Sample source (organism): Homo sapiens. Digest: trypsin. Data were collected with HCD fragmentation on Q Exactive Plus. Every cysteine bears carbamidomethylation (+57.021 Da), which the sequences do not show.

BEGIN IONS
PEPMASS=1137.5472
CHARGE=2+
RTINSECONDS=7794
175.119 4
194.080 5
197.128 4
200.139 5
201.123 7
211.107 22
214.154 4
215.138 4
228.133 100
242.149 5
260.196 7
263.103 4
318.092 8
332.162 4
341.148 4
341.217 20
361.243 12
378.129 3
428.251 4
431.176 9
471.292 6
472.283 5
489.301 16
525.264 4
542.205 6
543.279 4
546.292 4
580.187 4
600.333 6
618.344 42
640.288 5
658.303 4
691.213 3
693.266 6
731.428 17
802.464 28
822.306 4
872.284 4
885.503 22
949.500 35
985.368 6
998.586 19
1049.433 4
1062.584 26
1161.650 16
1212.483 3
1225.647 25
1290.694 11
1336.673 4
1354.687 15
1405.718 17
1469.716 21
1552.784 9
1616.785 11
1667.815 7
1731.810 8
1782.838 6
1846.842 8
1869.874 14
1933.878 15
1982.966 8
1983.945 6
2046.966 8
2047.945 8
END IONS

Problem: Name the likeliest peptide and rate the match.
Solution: VQLSN(+0.98)DFDEYIM(+15.99)AIEQTIK
Match probability: 0.99
Alternatives: none close

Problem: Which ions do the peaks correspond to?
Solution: 197.128 [int. TI-18], 200.139 [a(2)], 201.123 [int. LS], 211.107 [b(2)-17], 214.154 [int. QL-28], 215.138 [int. TI], 228.133 [b(2)], 242.149 [int. QL], 260.196 [y(2)], 263.103 [int. DF], 318.092 [int. SN(+0.98)D], 332.162 [int. IM(+15.99)A], 341.217 [b(3)], 361.243 [y(3)], 378.129 [int. N(+0.98)DF], 428.251 [b(4)], 431.176 [int. LSN(+0.98)D], 471.292 [y(4)-18], 489.301 [y(4)], 525.264 [b(5)-18], 543.279 [b(5)], 600.333 [y(5)-18], 618.344 [y(5)], 640.288 [b(6)-18], 658.303 [b(6)], 731.428 [y(6)], 802.464 [y(7)], 885.503 [y(8)-64], 949.500 [y(8)], 998.586 [y(9)-64], 1049.433 [b(9)], 1062.584 [y(9)], 1161.650 [y(10)-64], 1225.647 [y(10)], 1290.694 [y(11)-64], 1336.673 [y(11)-18], 1354.687 [y(11)], 1405.718 [y(12)-64], 1469.716 [y(12)], 1552.784 [y(13)-64], 1616.785 [y(13)], 1667.815 [y(14)-64], 1731.810 [y(14)], 1782.838 [y(15)-64], 1846.842 [y(15)], 1869.874 [y(16)-64], 1933.878 [y(16)], 1982.966 [y(17)-64], 2046.966 [y(17)]

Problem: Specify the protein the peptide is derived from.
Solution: Complement C3 (C3, P01024), residues 1552 to 1570.

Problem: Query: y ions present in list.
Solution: y2, y3, y4, y5, y6, y7, y8, y9, y10, y11, y12, y13, y14, y15, y16 and y17.